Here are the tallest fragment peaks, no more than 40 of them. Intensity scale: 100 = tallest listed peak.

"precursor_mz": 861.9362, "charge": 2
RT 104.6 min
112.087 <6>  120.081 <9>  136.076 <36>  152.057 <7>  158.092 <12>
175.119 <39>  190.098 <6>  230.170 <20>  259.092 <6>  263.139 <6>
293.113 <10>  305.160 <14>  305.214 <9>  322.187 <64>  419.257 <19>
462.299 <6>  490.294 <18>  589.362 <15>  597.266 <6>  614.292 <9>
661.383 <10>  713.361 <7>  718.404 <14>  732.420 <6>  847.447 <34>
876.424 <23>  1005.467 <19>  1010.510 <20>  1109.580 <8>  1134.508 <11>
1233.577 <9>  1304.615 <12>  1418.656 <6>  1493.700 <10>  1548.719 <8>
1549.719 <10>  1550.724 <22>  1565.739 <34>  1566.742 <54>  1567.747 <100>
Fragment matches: {"y1": 175.12, "y2": 322.19, "y4": 614.29, "y5": 713.36, "y6": 876.42, "y7": 1005.47, "y8": 1134.51, "y9": 1233.58, "y10": 1304.62, "b1": 419.26, "b2": 490.29, "b3": 589.36, "b4": 718.40, "b5": 847.45, "b6": 1010.51, "b7": 1109.58, "y1-NH3": 158.09, "y2-NH3": 305.16, "y4-NH3": 597.27, "a2": 462.30, "internal-EE": 259.09, "internal-YV": 263.14, "internal-EY": 293.11, "imm(R-NH3)": 112.09, "imm(F)": 120.08, "imm(Y)": 136.08, "tag ion": 305.21}
Candidates:
1) [+304.2071]-NAVEEYVYEFR (confidence 0.99)
Formula: C73[13C]7H116N16[15N]2O24
Precursor mass error: -0.4 ppm
Intensity explained: 60%
Bond coverage: 9 of 10
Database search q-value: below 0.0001
Protein: Heat shock protein 105 kDa (HSPH1, Q92598)
Protein positions: 636-646
Order not fixed by the main ion series: Y8-E9

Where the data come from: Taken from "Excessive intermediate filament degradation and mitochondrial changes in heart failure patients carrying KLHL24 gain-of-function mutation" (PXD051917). Organism(s): Homo sapiens. Protein digestion was performed with trypsin. Instrument: Orbitrap Exploris 480; fragmentation: HCD.